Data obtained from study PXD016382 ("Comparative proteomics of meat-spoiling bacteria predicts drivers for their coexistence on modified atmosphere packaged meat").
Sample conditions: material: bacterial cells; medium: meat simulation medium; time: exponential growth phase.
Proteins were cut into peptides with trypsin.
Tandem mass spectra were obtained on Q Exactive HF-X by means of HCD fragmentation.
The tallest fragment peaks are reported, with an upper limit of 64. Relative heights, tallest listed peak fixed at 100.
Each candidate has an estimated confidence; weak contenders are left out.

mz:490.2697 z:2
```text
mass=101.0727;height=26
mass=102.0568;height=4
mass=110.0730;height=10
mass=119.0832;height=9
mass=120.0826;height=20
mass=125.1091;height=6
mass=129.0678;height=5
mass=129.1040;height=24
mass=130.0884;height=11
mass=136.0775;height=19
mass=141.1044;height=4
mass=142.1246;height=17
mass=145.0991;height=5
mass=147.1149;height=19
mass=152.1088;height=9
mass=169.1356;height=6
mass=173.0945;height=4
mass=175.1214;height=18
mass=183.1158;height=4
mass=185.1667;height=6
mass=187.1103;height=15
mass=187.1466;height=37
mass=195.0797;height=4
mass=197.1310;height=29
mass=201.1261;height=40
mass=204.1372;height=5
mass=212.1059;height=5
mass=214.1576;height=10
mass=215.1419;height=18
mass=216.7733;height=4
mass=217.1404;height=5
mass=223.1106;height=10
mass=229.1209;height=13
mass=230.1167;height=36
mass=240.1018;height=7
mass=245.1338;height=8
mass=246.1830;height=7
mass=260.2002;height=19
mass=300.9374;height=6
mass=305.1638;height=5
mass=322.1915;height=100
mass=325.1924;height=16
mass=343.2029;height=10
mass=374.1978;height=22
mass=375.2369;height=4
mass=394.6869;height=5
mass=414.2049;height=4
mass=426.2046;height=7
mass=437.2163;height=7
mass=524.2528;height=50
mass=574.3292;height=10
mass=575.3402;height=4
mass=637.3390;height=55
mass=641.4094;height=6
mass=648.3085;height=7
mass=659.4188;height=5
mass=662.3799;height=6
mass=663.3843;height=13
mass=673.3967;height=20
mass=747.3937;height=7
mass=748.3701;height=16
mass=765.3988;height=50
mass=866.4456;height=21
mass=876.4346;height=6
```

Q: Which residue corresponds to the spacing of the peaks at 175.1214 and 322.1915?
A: The gap comes to 147.0701. The residue that fits is phenylalanine (F), residue mass 147.0684.

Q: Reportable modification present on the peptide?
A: Modifications to report: none.

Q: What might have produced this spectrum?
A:
#1 LTQISDFR	99%

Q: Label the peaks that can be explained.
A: 175.1214 y1, 322.1915 y2, 437.2163 y3, 524.2528 y4, 637.3390 y5, 765.3988 y6, 866.4456 y7, 215.1419 b2, 343.2029 b3, 305.1638 y2-NH3, 747.3937 y6-H2O, 748.3701 y6-NH3, 374.1978 y6-H2O(2+), 197.1310 b2-H2O, 325.1924 b3-H2O, 187.1466 a2, 183.1158 internal IS-H2O, 201.1261 internal IS, 212.1059 internal TQ-H2O, 230.1167 internal TQ, 101.0727 Imm-Q, 120.0826 Imm-F

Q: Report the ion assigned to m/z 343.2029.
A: The identity of the m/z 343.2029 peak is b3: the first 3 residues (LTQ), charge 1+.